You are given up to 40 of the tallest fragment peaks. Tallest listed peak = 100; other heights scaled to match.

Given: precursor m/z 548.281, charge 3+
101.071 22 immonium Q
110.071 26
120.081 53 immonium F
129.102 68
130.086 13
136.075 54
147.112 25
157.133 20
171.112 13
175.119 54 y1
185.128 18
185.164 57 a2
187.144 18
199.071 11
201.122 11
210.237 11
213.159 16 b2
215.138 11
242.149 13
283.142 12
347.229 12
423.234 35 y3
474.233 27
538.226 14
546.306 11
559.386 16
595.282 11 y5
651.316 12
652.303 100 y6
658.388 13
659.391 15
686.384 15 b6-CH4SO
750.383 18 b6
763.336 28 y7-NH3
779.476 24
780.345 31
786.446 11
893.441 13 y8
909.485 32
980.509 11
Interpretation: VIKDFM[Oxidation]IQGGDFTR
Chance of being right: 90%
Modified residues: oxidation on M6
Formula: C73H115N19O22S
Matched intensity: 43%
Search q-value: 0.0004
Protein: Peptidyl-prolyl cis-trans isomerase B (Ppib, P24369)

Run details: The specimen is from Mus musculus. Proteins were digested with trypsin. Source instrument: Q Exactive HF.